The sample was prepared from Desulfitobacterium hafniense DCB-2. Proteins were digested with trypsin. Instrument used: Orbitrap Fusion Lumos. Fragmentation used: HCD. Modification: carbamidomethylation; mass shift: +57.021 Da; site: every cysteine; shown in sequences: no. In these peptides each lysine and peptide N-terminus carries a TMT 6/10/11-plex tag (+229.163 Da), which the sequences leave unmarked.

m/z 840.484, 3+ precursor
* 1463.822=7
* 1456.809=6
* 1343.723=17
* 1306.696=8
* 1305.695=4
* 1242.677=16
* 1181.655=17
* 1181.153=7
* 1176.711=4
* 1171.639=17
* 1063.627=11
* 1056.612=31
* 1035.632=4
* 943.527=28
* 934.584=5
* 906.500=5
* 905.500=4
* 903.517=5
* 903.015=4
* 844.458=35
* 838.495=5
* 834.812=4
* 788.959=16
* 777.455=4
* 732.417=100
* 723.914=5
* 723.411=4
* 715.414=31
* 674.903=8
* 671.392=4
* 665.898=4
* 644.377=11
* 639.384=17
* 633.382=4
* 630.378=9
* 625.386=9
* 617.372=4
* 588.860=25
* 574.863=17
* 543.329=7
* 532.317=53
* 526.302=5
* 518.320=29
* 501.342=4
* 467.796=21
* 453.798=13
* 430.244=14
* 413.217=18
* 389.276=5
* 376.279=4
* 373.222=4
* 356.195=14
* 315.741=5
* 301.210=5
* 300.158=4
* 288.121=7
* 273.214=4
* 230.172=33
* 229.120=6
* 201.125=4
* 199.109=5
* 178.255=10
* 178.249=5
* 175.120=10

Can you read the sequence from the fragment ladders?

The neutral mass is 2518.430 Da for the 3+ precursor at m/z 840.484.

y-ion series, C-terminus onward, starting at 19.018 (water plus a proton):
y1 175.120: +156.102 = R
y3 373.222: +198.102 = possibly P + T (order not shown)
y4 430.244: +57.022 = G
y5 543.329: +113.085 = L/I
y6 644.377: +101.048 = T
y7 715.414: +71.037 = A
y8 844.458: +129.044 = E
y9 943.527: +99.069 = V
y10 1056.612: +113.085 = L/I
y11 1171.639: +115.027 = D
y12 1242.677: +71.038 = A
y13 1343.723: +101.046 = T
y14 1456.809: +113.086 = L/I
Going from the last y ion to the whole peptide (MH+): 1062.63 = an unread stretch

b ladder from the N-terminus, baseline proton = 1.007:
b1 301.210: +300.203 = A with the terminal +229.16
b? 934.584: +633.374 = an unread stretch
b? 1063.627: +129.043 = E
b? 1176.711: +113.084 = L/I
b? 1463.822: +287.111 = possibly T + W (order not shown)

The steps fix A{633.374}ELTADLVEATLG{198.102}R, where a mass stands for residues that they leave open. Mass does not tell L from I, so L stands for either.

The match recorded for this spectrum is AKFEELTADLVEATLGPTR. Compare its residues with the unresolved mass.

The gap of 633.374 is K(+229.16)FE, calculated 633.369.
The gap of 198.102 is PT, calculated 198.100.
Calculated mass 2518.405 Da; observed 2518.430 Da.

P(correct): 0.99
Peak annotations:
175.120 y1
199.109 internal PT
201.125 internal DL-CO
229.120 internal DL
230.172 intact tag
273.214 a1
288.121 internal TAD
300.158 internal ADL
301.210 b1
356.195 y3-NH3
373.222 y3
413.217 y4-NH3
430.244 y4
467.796 b4 2+
526.302 y5-NH3
532.317 b5 2+
543.329 y5
588.860 b6 2+
630.378 b7-H2O 2+
639.384 b7 2+
644.377 y6
665.898 b8-H2O 2+
674.903 b8 2+
715.414 y7
723.411 b9-H2O 2+
723.914 b9-H2O 2+ 13C
732.417 b9 2+
788.959 b10 2+
834.812 precursor-NH3 3+
838.495 b11 2+
844.458 y8
903.015 b12 2+
903.517 b12 2+ 13C
934.584 b4
943.527 y9
1035.632 a5
1056.612 y10
1063.627 b5
1171.639 y11
1176.711 b6
1242.677 y12
1343.723 y13
1456.809 y14
1463.822 b9